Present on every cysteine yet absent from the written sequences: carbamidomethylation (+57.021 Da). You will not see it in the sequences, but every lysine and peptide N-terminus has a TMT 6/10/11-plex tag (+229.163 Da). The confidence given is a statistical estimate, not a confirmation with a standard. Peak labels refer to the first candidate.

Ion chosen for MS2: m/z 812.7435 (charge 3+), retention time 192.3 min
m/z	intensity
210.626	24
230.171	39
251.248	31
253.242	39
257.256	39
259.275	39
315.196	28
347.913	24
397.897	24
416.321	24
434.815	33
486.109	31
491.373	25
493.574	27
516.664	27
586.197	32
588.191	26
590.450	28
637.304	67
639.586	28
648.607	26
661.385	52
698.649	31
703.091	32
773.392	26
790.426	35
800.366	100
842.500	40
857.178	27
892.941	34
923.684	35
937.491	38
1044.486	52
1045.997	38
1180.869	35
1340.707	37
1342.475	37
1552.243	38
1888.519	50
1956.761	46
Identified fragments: y5 = 661.385; y6 +E = 790.426; y7 +F = 937.491; b3 +EYD = 637.304; b4 +Y = 800.366; b6 +PF = 1044.486; y6-NH3 = 773.392; cleaved tag = 230.171
Likeliest peptide: EYDYPFENLVFEGGGNK
Chance of being right: 0.90
Also possible: none in contention
PTMs: only the fixed ones | Molecular formula: C107[13C]8H164N22[15N]2O34 | Error: +1.5 ppm | Share of listed intensity explained: 28% | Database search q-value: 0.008

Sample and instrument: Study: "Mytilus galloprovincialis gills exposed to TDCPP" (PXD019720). The sample was obtained from Mytilus galloprovincialis. Conditions of this sample: run type: fraction series; material: gills; mixed conditions: control, solvent control (acetone) and TDCPP 10 µg/L at 7 and 28 days; extract: high pH reversed-phase peptide fraction; fraction: fraction 4. For digestion, trypsin was used. For these measurements the instrument was LTQ Orbitrap Elite.